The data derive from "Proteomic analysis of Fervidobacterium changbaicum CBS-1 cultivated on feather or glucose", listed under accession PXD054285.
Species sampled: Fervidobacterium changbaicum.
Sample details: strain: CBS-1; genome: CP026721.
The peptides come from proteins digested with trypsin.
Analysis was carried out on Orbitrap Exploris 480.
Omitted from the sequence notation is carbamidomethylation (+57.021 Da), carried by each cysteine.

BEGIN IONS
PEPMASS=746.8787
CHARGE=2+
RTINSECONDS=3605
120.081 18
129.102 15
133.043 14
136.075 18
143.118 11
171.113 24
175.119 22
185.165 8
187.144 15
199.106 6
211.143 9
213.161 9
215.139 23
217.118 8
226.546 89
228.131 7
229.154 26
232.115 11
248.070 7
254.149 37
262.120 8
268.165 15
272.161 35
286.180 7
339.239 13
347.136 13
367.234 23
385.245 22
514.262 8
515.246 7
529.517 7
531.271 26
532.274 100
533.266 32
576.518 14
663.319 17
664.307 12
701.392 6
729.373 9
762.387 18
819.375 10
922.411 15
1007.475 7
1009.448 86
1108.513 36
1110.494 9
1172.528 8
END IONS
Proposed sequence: VATLVSCVMPNSSK
Estimated confidence: 0.99
Matched intensity: 59% | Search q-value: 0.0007 | Taxon: Fervidobacterium changbaicum | Measured neutral mass: 1491.743 Da | Residues the ladder does not order: V1-A2, P10-K14
Peak labels:
- y5, 532.274
- y9, 1009.448
- b3-H2O, 254.149
- y10, 1108.513
- b3, 272.161
- b2, 171.113
- internal TL, 215.139
- b4-H2O, 367.234
- b4, 385.245
- y7, 762.387
- y6, 663.319
- y1-H2O, 129.102
- internal TL-CO, 187.144
- y8, 922.411
- C(cam) immonium, 133.043
- internal VSC, 347.136
- a2, 143.118
- internal LV, 213.161
- y2-NH3, 217.118
- y5-H2O, 514.262
- internal LV-CO, 185.165
- y5-NH3, 515.246
- internal SC, 248.070